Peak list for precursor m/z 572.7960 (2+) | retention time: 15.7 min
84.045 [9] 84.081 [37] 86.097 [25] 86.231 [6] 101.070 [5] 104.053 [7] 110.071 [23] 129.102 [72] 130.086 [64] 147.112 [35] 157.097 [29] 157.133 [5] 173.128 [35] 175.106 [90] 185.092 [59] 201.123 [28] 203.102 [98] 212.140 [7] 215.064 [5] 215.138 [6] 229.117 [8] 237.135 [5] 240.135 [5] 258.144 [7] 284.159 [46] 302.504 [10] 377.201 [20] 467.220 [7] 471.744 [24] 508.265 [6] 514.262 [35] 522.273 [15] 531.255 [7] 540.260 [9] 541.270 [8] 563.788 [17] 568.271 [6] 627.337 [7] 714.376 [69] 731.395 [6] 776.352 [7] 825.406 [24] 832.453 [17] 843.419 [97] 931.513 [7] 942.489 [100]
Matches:
1. TTVESLHTEK, confident
PTMs: none
Chemical formula: C48H81N13O19
Calculated mass: 1143.5772 Da
Mass error: +0.2 ppm
Backbone bonds with an ion: 8 of 9
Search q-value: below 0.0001
Order not fixed by the main ion series: T8-E9
Assigned peaks:
84.045,immonium E-H2O
84.081,immonium K-NH3
86.097,immonium L/I
110.071,immonium H
129.102,y1-H2O
130.086,y1-NH3
147.112,y1
173.128,internal TV-CO
175.106,a2
185.092,b2-H2O
201.123,internal TV
203.102,b2
229.117,internal VE
258.144,y2-H2O
284.159,b3-H2O
377.201,y3
467.220,internal ESLH
471.744,y8++
514.262,y4
522.273,y9++
563.788,prec-H2O++
627.337,y5
714.376,y6
825.406,y7-H2O
843.419,y7
942.489,y8

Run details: Biological source: Nasonia vitripennis. Digested with trypsin. Tandem mass spectra were obtained on Q Exactive HF.